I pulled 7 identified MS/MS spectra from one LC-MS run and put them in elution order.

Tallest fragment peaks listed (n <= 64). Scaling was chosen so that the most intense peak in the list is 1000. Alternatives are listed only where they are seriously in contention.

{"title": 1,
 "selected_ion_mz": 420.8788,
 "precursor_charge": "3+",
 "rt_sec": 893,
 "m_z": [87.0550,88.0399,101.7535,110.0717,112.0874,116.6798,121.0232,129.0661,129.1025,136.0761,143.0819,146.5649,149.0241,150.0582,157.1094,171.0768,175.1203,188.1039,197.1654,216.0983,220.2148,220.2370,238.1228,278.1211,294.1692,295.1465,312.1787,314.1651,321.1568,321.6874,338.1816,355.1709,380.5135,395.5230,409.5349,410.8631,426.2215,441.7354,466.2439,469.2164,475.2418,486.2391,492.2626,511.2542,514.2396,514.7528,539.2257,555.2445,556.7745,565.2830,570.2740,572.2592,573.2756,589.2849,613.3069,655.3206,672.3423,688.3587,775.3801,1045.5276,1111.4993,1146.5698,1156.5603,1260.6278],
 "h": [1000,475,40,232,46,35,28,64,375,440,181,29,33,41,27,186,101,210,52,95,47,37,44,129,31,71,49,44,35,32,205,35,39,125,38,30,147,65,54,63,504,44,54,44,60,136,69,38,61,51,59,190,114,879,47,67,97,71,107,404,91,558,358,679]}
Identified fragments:
| m/z | ion |
|---|---|
| 87.0550 | a1 |
| 110.0717 | imm(H) |
| 112.0874 | imm(R-NH3) |
| 136.0761 | imm(Y) |
| 188.1039 | a2 |
| 216.0983 | b2 |
| 238.1228 | y3^2 |
| 294.1692 | int. HR |
| 295.1465 | y4^2 |
| 321.1568 | y2-NH3 |
| 338.1816 | y2 |
| 466.2439 | y7^2 |
| 469.2164 | b4-NH3 |
| 475.2418 | y3 |
| 486.2391 | b4 |
| 514.7528 | y8-NH3^2 |
| 565.2830 | y9-NH3^2 |
| 572.2592 | y4-NH3 |
| 573.2756 | b5 |
| 589.2849 | y4 |
| 655.3206 | b6-NH3 |
| 672.3423 | b6 |
| 688.3587 | y5 |
| 775.3801 | y6 |
| 1045.5276 | y8 |
| 1146.5698 | y9 |
Shortlist: {"NTNRSVNHRY": 0.99}
Protein: Sorting nexin-9 (SNX9, Q9Y5X1)
Position in protein: 278-287
Taxon: Homo sapiens
Residues the ladder does not order: R9-Y10

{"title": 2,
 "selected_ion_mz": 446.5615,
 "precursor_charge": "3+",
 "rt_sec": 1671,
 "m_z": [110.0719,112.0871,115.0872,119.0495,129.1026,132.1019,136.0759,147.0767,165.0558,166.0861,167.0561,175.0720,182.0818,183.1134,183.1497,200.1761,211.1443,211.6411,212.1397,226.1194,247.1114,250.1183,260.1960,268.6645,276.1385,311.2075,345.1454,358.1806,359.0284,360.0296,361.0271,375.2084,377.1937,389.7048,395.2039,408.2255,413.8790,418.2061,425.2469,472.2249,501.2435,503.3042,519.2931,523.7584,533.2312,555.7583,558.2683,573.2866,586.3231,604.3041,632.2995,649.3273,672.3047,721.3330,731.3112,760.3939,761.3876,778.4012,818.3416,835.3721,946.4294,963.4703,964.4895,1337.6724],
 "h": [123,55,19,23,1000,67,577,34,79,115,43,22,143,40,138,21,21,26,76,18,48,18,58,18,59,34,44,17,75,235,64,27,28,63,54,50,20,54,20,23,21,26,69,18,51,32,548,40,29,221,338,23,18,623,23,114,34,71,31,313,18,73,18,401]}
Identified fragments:
| m/z | ion |
|---|---|
| 112.0871 | imm(R-NH3) |
| 136.0759 | imm(Y) |
| 182.0818 | y1 |
| 200.1761 | a2 |
| 211.1443 | b2-NH3 |
| 311.2075 | b3-CH4SO |
| 345.1454 | y2 |
| 358.1806 | b3-NH3 |
| 375.2084 | b3 |
| 377.1937 | int. YGR |
| 501.2435 | y3 |
| 503.3042 | b4 |
| 523.7584 | y8-CH4SO^2 |
| 555.7583 | y8^2 |
| 558.2683 | y4 |
| 721.3330 | y5 |
| 818.3416 | y6-NH3 |
| 835.3721 | y6 |
| 963.4703 | y7 |
| 1337.6724 | prec |
Shortlist: {"KVM(ox)KNYGRYY": 0.99}
Protein: Gamma-glutamyl hydrolase (GGH, Q92820)
Position in protein: 46-55
Taxon: Homo sapiens
Residues the ladder does not order: K1-V2

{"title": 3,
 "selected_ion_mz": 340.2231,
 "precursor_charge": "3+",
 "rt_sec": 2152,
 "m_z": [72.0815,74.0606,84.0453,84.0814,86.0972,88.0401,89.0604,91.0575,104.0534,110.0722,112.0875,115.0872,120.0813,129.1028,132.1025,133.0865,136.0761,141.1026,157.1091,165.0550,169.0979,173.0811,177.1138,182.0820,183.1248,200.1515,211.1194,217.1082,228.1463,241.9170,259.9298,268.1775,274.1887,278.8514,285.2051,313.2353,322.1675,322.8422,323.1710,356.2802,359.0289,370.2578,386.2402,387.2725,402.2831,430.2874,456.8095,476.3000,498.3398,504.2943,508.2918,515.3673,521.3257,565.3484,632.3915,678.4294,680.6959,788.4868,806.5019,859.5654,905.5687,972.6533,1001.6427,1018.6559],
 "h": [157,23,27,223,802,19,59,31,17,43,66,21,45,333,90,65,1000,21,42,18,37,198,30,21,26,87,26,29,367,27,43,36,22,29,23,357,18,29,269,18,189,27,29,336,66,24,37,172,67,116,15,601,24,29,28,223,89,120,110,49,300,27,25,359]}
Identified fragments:
| m/z | ion |
|---|---|
| 72.0815 | imm(V) |
| 84.0814 | imm(K-NH3) |
| 86.0972 | imm(L/I) |
| 112.0875 | imm(R-NH3) |
| 132.1025 | y1 |
| 136.0761 | imm(Y) |
| 200.1515 | a2 |
| 211.1194 | b2-NH3 |
| 228.1463 | b2 |
| 285.2051 | int. KR |
| 313.2353 | a3 |
| 386.2402 | b6-NH3^2 |
| 387.2725 | y3 |
| 476.3000 | a4 |
| 498.3398 | y4-NH3 |
| 504.2943 | b4 |
| 515.3673 | y4 |
| 632.3915 | b5 |
| 678.4294 | y5 |
| 788.4868 | b6 |
| 1018.6559 | prec |
Shortlist: {"RALYKRVL": 0.99}
Protein: Succinate dehydrogenase assembly factor 3, mitochondrial (SDHAF3, Q9NRP4)
Position in protein: 10-17
Taxon: Homo sapiens
Residues the ladder does not order: R1-A2

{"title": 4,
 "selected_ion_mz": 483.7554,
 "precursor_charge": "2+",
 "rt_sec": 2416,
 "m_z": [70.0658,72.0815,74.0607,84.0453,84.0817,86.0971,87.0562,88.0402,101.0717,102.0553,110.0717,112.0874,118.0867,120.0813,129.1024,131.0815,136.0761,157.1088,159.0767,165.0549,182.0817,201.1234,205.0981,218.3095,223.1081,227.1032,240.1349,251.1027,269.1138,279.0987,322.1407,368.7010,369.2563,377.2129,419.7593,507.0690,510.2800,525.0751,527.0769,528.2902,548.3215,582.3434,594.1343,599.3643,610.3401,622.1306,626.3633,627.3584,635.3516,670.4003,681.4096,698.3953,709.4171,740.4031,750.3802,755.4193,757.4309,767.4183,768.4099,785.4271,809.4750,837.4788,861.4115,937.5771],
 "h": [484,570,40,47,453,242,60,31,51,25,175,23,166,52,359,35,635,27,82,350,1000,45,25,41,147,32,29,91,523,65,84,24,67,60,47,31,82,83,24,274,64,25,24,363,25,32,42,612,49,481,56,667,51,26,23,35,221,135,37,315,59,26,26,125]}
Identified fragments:
| m/z | ion |
|---|---|
| 72.0815 | imm(V) |
| 86.0971 | imm(L/I) |
| 87.0562 | imm(N) |
| 112.0874 | imm(R-NH3) |
| 131.0815 | int. AS-CO |
| 136.0761 | imm(Y) |
| 159.0767 | int. AS |
| 182.0817 | y1 |
| 251.1027 | y2-H2O |
| 269.1138 | y2 |
| 322.1407 | y3-H2O |
| 510.2800 | b5-H2O |
| 528.2902 | b5 |
| 599.3643 | a6 |
| 627.3584 | b6 |
| 670.4003 | a7 |
| 698.3953 | b7 |
| 757.4309 | a8 |
| 767.4183 | b8-H2O |
| 785.4271 | b8 |
Shortlist: {"RLNGSVASY": 0.99}
Protein: Terminal nucleotidyltransferase 5D (TENT5D, Q8NEK8)
Position in protein: 62-70
Taxon: Homo sapiens
Residues the ladder does not order: R1-S5

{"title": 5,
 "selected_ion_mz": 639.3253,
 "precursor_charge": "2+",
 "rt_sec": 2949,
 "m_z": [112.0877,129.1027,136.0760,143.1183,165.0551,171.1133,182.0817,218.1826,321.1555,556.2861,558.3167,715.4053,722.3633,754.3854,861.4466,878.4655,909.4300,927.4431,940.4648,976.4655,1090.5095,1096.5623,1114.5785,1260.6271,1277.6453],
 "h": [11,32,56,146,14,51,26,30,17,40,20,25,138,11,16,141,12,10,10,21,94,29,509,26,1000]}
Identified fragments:
| m/z | ion |
|---|---|
| 112.0877 | imm(R-NH3) |
| 136.0760 | imm(Y) |
| 143.1183 | a2 |
| 171.1133 | b2 |
| 182.0817 | y1 |
| 321.1555 | y2-NH3 |
| 556.2861 | b5 |
| 722.3633 | y5 |
| 754.3854 | b7 |
| 861.4466 | y6-NH3 |
| 878.4655 | y6 |
| 940.4648 | b8 |
| 976.4655 | y7-NH3 |
| 1090.5095 | y8-NH3 |
| 1096.5623 | b9 |
| 1277.6453 | prec |
Shortlist: {"AVNDRPTWRY": 0.99}
Protein: Teneurin-2 (TENM2, Q9NT68)
Position in protein: 2215-2224
Taxon: Homo sapiens
Residues the ladder does not order: A1-V2, N3-D4, P6-T7

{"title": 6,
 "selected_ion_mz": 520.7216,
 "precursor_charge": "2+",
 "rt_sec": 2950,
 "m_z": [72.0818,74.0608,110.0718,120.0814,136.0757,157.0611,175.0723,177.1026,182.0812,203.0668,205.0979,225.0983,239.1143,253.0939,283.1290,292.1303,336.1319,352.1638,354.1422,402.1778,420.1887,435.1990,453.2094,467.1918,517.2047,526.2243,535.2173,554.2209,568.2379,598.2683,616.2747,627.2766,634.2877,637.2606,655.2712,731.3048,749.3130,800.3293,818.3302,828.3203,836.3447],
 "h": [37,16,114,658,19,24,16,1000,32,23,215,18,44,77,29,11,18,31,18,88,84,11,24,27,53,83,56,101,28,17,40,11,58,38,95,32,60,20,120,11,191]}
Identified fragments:
| m/z | ion |
|---|---|
| 72.0818 | imm(V) |
| 74.0608 | imm(T) |
| 110.0718 | imm(H) |
| 120.0814 | imm(F) |
| 136.0757 | imm(Y) |
| 175.0723 | int. SD-CO |
| 177.1026 | a2 |
| 182.0812 | y1 |
| 203.0668 | int. SD |
| 205.0979 | b2 |
| 225.0983 | int. DH-CO |
| 239.1143 | int. HT |
| 253.0939 | int. DH |
| 283.1290 | y2 |
| 292.1303 | b3 |
| 336.1319 | int. DHT-H2O |
| 352.1638 | int. VDH |
| 354.1422 | int. DHT |
| 402.1778 | y3-H2O |
| 420.1887 | y3 |
| 453.2094 | int. VDHT |
| 467.1918 | int. DVDH |
| 517.2047 | y4-H2O |
| 535.2173 | y4 |
| 616.2747 | y5-H2O |
| 634.2877 | y5 |
| 731.3048 | y6-H2O |
| 749.3130 | y6 |
| 818.3302 | y7-H2O |
| 836.3447 | y7 |
Shortlist: {"GFSDVDHTY": 0.99}
Protein: Muskelin (MKLN1, Q9UL63)
Position in protein: 696-704
Taxon: Homo sapiens
Residues the ladder does not order: G1-F2

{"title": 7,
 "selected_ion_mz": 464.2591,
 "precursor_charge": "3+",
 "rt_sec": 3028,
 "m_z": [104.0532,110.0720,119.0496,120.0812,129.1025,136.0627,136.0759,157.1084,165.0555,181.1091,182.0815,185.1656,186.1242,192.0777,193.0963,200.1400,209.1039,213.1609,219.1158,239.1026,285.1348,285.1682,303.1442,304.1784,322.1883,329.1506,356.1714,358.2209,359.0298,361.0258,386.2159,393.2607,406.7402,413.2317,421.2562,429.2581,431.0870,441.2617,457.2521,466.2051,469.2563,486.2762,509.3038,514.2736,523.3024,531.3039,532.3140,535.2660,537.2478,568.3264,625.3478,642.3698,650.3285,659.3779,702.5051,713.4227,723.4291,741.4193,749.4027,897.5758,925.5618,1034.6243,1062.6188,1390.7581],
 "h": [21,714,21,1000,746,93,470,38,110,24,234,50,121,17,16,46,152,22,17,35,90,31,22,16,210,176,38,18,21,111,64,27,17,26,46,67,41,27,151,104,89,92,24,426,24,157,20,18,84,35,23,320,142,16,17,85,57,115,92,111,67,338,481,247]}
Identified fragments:
| m/z | ion |
|---|---|
| 110.0720 | imm(H) |
| 120.0812 | imm(F) |
| 136.0759 | imm(Y) |
| 181.1091 | int. AH-CO |
| 182.0815 | y1 |
| 185.1656 | int. VL-CO |
| 186.1242 | int. GK |
| 209.1039 | int. AH |
| 213.1609 | int. VL |
| 285.1348 | int. HF |
| 285.1682 | b2 |
| 322.1883 | int. LAH |
| 329.1506 | y2 |
| 356.1714 | int. AHF |
| 358.2209 | a3 |
| 386.2159 | b3 |
| 421.2562 | int. VLAH |
| 429.2581 | a4 |
| 457.2521 | b4 |
| 466.2051 | y3 |
| 469.2563 | int. LAHF |
| 486.2762 | a5 |
| 514.2736 | b5 |
| 523.3024 | b10-NH3^2 |
| 537.2478 | y4 |
| 625.3478 | b6-NH3 |
| 642.3698 | b6 |
| 650.3285 | y5 |
| 723.4291 | b7-H2O |
| 749.4027 | y6 |
| 925.5618 | b9 |
| 1034.6243 | a10 |
| 1062.6188 | b10 |
| 1390.7581 | prec |
Shortlist: {"RQTAGKVLAHFY": 0.99}
Protein: Steroid hormone receptor ERR1 (ESRRA, P11474)
Position in protein: 389-400
Taxon: Homo sapiens
Residues the ladder does not order: R1-Q2

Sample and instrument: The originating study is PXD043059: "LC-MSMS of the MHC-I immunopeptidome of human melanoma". This one is from Homo sapiens. Conditions of this sample: extract: MHC class I immunoprecipitated peptides. The peptides were not produced by a protease digestion step. Measured on orbitrap.